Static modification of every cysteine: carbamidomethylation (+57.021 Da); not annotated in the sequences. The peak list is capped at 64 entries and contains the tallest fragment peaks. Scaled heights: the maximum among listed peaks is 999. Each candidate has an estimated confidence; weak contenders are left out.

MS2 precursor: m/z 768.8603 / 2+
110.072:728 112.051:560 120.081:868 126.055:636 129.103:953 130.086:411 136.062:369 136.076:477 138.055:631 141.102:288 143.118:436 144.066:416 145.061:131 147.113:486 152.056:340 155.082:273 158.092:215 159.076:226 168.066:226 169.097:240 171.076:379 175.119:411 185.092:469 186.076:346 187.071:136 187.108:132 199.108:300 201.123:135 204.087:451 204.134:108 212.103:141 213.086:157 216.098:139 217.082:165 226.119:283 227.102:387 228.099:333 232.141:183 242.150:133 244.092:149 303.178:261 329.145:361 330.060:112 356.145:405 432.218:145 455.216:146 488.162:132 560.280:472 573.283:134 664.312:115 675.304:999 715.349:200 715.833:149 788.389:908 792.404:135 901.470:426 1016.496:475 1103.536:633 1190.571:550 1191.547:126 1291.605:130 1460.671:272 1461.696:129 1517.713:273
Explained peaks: y1 +R = 175.119 | y2 +G = 232.141 | y3 +A = 303.178 | y4 +E = 432.218 | y5 +Q = 560.280 | y6 +D = 675.304 | y7 +I = 788.389 | y8 +L = 901.470 | y9 +D = 1016.496 | y10 +S = 1103.536 | y11 +S = 1190.571 | y12 +T = 1291.605 | b2 +GS = 145.061 | y1-NH3 = 158.092 | y14-H2O = 1461.696 | b3-H2O = 228.099 | b4-H2O = 329.145
Putative peptide: GSTTSSDLIDQEAGR [99%]
Formula: C60H101N19O28
Monoisotopic mass: 1535.7063 Da
Precursor mass error: -0.2 ppm
Share of listed intensity explained: 31%
Cleavages seen: 13 of 14
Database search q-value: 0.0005
Source protein: Synaptotagmin-like protein 5 (Sytl5, Q80T23)
Position in protein: 231-245
Taxon: Mus musculus
Residues the ladder does not order: G1-S2

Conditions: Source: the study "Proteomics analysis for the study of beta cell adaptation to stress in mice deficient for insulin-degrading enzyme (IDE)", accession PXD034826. The sample was prepared from Mus musculus. Sample conditions: strain: NOD; material: pancreatic islets. The enzyme used for digestion was trypsin. Acquired on timsTOF. Peaks come from MaxQuant's processed lists, in which most multiply charged fragments are given as 1+.